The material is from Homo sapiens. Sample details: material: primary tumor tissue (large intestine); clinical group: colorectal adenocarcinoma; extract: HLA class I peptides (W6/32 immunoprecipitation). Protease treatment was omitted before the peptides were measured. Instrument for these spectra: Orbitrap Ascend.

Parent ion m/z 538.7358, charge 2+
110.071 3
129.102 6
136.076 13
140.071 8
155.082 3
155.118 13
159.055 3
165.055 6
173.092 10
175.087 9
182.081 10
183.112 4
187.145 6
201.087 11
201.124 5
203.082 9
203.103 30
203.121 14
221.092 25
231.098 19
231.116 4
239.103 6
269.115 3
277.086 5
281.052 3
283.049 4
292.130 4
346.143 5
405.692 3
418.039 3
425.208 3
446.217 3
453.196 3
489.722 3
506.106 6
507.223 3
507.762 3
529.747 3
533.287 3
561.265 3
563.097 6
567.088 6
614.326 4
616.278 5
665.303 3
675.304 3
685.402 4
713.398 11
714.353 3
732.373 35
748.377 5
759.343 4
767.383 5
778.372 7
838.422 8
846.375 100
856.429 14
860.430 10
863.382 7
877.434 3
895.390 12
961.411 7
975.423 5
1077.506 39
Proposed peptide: TESSRNYGY (0.99)
Theoretical neutral mass: 1075.4571 Da; Share of listed intensity explained: 39%; Bond coverage: 7 of 8; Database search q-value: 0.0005; Source protein: Histone-lysine N-methyltransferase SETDB1 (SETDB1, Q15047); Protein positions: 1055-1063; Species: Homo sapiens; Residues the ladder does not order: S4-R5
Annotated peaks:
110.071 3 ?
129.102 6 ?
136.076 13 Y immonium
140.071 8 ?
155.082 3 ?
155.118 13 ?
159.055 3 ?
165.055 6 ?
173.092 10 ?
175.087 9 ?
182.081 10 y_1+
183.112 4 ?
187.145 6 ?
201.087 11 ?
201.124 5 ?
203.082 9 ?
203.103 30 a_2+
203.121 14 ?
221.092 25 y_2-H2O+
231.098 19 b_2+
231.116 4 ?
239.103 6 y_2+
269.115 3 ?
277.086 5 ?
281.052 3 ?
283.049 4 ?
292.130 4 ?
346.143 5 ?
405.692 3 ?
418.039 3 ?
425.208 3 ?
446.217 3 ?
453.196 3 ?
489.722 3 ?
506.106 6 ?
507.223 3 ?
507.762 3 ?
529.747 3 ?
533.287 3 ?
561.265 3 b_5+
563.097 6 ?
567.088 6 ?
614.326 4 ?
616.278 5 ?
665.303 3 ?
675.304 3 b_6+
685.402 4 ?
713.398 11 ?
714.353 3 ?
732.373 35 ?
748.377 5 ?
759.343 4 y_6+
767.383 5 ?
778.372 7 ?
838.422 8 ?
846.375 100 y_7+
856.429 14 ?
860.430 10 ?
863.382 7 ?
877.434 3 ?
895.390 12 b_8+
961.411 7 ?
975.423 5 y_8+
1077.506 39 ?